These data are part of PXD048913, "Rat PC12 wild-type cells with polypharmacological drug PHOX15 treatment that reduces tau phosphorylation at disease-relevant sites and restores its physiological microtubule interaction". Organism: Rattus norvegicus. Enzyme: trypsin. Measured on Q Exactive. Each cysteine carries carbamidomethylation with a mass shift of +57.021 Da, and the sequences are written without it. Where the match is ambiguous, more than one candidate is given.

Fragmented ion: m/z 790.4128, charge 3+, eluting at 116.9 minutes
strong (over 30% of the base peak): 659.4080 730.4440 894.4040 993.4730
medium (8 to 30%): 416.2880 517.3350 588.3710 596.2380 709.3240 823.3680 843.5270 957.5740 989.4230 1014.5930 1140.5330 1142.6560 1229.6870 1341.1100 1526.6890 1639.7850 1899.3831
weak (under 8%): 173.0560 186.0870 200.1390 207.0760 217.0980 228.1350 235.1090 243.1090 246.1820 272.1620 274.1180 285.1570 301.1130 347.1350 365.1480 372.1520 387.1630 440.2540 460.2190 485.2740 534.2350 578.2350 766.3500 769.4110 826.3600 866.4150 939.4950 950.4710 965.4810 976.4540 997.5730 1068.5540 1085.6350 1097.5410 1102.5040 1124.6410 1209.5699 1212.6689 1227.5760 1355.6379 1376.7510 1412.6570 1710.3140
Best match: [+43.0058]-EQASHLGGAVFSGAGNIAAATGLVK
ID confidence: 90%
PTMs: carbamylation on the N-terminus
Chemical formula: C102H165N31O34
Calculated mass: 2368.2135 Da
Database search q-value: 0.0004
Protein: Beta-synuclein (Sncb, Q63754)
Species: Rattus norvegicus
Precursor neutral mass: 2368.217 Da
Residues the ladder does not order: S4-H5, G22-L23, V24-K25
Ions assigned: [(173.0560, "b1"), (186.0870, "int GGA"), (200.1390, "int NI-CO"), (217.0980, "int FS-H2O"), (228.1350, "int NI"), (235.1090, "int FS"), (243.1090, "int AGN"), (246.1820, "y2"), (272.1620, "int TGL"), (285.1570, "int GNI"), (301.1130, "b2"), (372.1520, "b3"), (416.2880, "y4"), (517.3350, "y5"), (578.2350, "b5-H2O"), (588.3710, "y6"), (596.2380, "b5"), (659.4080, "y7"), (709.3240, "b6"), (730.4440, "y8"), (766.3500, "b7"), (823.3680, "b8"), (843.5270, "y9"), (866.4150, "a9"), (894.4040, "b9"), (957.5740, "y10"), (965.4810, "a10"), (976.4540, "b10-NH3"), (993.4730, "b10"), (997.5730, "y11-NH3"), (1014.5930, "y11"), (1085.6350, "y12"), (1124.6410, "y13-H2O"), (1140.5330, "b11"), (1142.6560, "y13"), (1209.5699, "b12-H2O"), (1212.6689, "y14-NH3"), (1227.5760, "b12"), (1229.6870, "y14"), (1355.6379, "b14"), (1376.7510, "y15"), (1412.6570, "b15"), (1526.6890, "b16"), (1639.7850, "b17")]